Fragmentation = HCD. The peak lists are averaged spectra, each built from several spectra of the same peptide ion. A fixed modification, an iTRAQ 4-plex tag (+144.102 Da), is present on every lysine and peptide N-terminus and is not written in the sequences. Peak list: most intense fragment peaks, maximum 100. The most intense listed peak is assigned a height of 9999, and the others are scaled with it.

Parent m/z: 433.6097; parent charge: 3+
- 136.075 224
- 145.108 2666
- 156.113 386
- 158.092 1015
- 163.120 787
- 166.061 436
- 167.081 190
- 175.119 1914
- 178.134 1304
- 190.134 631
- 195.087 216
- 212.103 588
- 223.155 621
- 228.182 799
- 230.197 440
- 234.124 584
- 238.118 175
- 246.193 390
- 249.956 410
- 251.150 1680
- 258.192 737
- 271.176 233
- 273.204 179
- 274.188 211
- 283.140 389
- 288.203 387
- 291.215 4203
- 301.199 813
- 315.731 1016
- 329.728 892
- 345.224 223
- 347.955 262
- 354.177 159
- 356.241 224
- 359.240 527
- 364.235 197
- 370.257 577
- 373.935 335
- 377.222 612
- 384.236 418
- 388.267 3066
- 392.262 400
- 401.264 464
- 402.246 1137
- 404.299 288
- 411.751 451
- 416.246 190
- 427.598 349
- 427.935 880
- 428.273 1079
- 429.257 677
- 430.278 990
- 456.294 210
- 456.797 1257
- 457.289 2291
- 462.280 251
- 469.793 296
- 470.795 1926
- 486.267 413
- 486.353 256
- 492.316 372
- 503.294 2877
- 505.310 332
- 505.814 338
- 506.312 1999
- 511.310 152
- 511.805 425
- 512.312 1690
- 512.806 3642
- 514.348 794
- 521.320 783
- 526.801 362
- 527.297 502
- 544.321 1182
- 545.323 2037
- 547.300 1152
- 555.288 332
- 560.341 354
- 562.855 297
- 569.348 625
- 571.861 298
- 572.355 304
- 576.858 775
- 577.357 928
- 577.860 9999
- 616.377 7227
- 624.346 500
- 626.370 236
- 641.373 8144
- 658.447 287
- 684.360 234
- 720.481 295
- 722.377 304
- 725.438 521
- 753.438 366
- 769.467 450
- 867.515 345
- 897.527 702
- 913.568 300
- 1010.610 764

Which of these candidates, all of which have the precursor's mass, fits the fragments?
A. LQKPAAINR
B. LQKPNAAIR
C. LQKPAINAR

B - LQKPNAAIR. Count the b and y ions that match: 12 for A, 15 for B and 10 for C.

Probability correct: 99%
Ion assignments: whole tag 145.108 | y1-NH3 158.092 | y1 175.119 | a1 230.197 | b1 258.192 | y2-NH3 271.176 | internal-PNA 283.140 | y2 288.203 | b3(2+) 329.728 | internal-PNAA 354.177 | y3 359.240 | parent-NH3(3+) 427.935 | parent-NH3(3+)+i 428.273 | y4 430.278 | y7(2+) 457.289 | b6-NH3(2+) 462.280 | b6(2+) 470.795 | b7(2+) 506.312 | y8-NH3(2+) 512.806 | y8(2+) 521.320 | y5-NH3 527.297 | y5 544.321 | b8(2+) 562.855 | y6-NH3 624.346 | y6 641.373 | b3 658.447 | y7 913.568